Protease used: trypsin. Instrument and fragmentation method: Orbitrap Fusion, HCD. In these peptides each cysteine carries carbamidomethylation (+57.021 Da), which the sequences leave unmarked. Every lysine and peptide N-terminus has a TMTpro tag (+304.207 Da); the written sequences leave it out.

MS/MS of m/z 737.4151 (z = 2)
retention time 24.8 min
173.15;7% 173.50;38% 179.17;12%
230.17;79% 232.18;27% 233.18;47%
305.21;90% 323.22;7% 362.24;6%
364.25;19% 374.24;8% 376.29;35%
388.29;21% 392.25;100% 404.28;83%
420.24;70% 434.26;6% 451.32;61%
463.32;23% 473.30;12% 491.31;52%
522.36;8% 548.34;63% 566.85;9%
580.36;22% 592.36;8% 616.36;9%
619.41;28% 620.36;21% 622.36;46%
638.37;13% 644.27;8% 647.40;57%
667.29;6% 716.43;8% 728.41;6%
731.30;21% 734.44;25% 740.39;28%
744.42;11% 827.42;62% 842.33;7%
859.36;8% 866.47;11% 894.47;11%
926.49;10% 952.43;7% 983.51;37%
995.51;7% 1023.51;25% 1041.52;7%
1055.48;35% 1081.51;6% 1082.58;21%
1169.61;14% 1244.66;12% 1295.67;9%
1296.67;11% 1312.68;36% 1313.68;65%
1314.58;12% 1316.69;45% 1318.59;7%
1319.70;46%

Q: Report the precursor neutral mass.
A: Computed: 1472.816 Da. Method: (m/z − 1.00728) × 2.

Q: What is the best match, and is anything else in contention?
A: SVGVSCEK
Estimated confidence: 0.99

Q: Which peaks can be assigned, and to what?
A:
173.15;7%[?] 173.50;38%[?] 179.17;12%[?]
230.17;79%[?] 232.18;27%[?] 233.18;47%[?]
305.21;90%[tag ion] 323.22;7%[?] 362.24;6%[?]
364.25;19%[a1] 374.24;8%[?] 376.29;35%[?]
388.29;21%[?] 392.25;100%[b1] 404.28;83%[?]
420.24;70%[?] 434.26;6%[?] 451.32;61%[y1]
463.32;23%[a2] 473.30;12%[b2-H2O] 491.31;52%[b2]
522.36;8%[?] 548.34;63%[b3] 566.85;9%[?]
580.36;22%[y2] 592.36;8%[?] 616.36;9%[?]
619.41;28%[a4] 620.36;21%[?] 622.36;46%[?]
638.37;13%[?] 644.27;8%[?] 647.40;57%[b4]
667.29;6%[?] 716.43;8%[b5-H2O] 728.41;6%[parent-H2O(2+)]
731.30;21%[?] 734.44;25%[b5] 740.39;28%[y3]
744.42;11%[?] 827.42;62%[y4] 842.33;7%[?]
859.36;8%[?] 866.47;11%[a6] 894.47;11%[b6]
926.49;10%[y5] 952.43;7%[?] 983.51;37%[y6]
995.51;7%[a7] 1023.51;25%[b7] 1041.52;7%[?]
1055.48;35%[?] 1081.51;6%[?] 1082.58;21%[y7]
1169.61;14%[?] 1244.66;12%[?] 1295.67;9%[?]
1296.67;11%[?] 1312.68;36%[?] 1313.68;65%[?]
1314.58;12%[?] 1316.69;45%[?] 1318.59;7%[?]
1319.70;46%[?]

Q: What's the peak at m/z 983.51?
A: The peak at m/z 983.51 is y6: the last 6 residues (GVSCEK), charge 1+.